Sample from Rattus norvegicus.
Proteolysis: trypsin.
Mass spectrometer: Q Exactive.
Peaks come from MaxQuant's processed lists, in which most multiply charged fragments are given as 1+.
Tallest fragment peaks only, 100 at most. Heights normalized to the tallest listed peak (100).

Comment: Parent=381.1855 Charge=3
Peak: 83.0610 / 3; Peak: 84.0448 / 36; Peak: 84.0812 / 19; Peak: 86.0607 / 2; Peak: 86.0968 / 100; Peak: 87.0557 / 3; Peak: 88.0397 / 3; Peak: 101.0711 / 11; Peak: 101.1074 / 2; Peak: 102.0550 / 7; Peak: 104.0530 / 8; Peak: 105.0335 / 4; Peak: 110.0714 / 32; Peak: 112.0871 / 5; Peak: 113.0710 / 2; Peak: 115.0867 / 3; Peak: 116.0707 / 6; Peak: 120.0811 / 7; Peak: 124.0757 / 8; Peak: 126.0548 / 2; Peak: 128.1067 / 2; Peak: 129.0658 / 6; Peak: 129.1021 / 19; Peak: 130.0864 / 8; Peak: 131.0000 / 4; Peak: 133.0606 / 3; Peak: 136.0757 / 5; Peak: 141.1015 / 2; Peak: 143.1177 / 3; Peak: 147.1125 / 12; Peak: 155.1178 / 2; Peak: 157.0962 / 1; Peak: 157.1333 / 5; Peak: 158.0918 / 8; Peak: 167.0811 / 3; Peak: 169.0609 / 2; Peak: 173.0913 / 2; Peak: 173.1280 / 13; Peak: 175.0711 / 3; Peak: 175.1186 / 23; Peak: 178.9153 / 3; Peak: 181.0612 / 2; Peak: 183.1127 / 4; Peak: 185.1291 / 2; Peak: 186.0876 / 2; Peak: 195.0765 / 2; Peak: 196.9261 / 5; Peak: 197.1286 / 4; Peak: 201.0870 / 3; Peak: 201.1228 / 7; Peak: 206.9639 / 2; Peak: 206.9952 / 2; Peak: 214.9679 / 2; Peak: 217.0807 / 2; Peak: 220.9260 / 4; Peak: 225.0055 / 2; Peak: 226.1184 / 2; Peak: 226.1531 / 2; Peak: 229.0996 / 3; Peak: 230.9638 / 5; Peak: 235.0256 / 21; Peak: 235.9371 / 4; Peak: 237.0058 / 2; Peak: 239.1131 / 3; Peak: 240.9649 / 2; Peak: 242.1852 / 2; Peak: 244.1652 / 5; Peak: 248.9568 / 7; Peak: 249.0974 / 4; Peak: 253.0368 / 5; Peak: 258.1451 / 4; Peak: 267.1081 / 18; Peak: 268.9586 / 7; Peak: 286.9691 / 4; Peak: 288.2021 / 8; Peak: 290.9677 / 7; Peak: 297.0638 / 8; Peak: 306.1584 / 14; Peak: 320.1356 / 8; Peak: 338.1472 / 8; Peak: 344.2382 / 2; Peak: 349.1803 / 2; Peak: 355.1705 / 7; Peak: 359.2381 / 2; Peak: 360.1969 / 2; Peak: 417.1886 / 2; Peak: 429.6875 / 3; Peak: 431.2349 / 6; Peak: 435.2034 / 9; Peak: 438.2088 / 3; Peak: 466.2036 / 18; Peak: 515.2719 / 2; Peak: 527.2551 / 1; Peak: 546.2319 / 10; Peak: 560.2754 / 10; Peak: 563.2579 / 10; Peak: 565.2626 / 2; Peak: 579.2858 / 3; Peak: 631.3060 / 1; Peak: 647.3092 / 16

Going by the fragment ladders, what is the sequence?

Precursor at m/z 381.1855 and 3+, hence neutral mass 1140.535 Da.

y ladder, starting at 19.018 for water plus a proton, read from the C-terminus:
y1 175.1186: +156.1008 = R
y2 306.1584: +131.0398 = M
y3 435.2034: +129.0450 = E
y4 563.2579: +128.0545 = Q
Delta (MH+ - last y): 578.28 = residues not identified by this step

Starting from a proton (1.007), the b series reads from the N-terminus:
b2 267.1081: +266.1008 = a gap that could be E + H
b3 338.1472: +71.0391 = A
b4 466.2036: +128.0564 = Q
b5 579.2858: +113.0822 = L/I

What the steps support is (266.1008 Da)AQLQEMR; they leave the rest open. Leu and Ile weigh the same, so both are written L.

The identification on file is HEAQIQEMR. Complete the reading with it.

HE weighs 266.102, for the gap of 266.1008.
Whole peptide: calculated 1140.535 Da, measured 1140.535.

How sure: high
Ions assigned:
m/z 175.1186: y1+ +R
m/z 306.1584: y2+ +M
m/z 435.2034: y3+ +E
m/z 563.2579: y4+ +Q
m/z 267.1081: b2+ +HE
m/z 338.1472: b3+ +A
m/z 466.2036: b4+ +Q
m/z 579.2858: b5+ +I
m/z 158.0918: y1-NH3+
m/z 417.1886: y3-H2O+
m/z 546.2319: y4-NH3+
m/z 249.0974: b2-H2O+
m/z 320.1356: b3-H2O+
m/z 239.1131: a2+
m/z 438.2088: a4+
m/z 84.0448: imm E-H2O
m/z 86.0968: imm L/I
m/z 101.0711: imm Q
m/z 102.0550: imm E
m/z 104.0530: imm M
m/z 110.0714: imm H
m/z 112.0871: imm R-NH3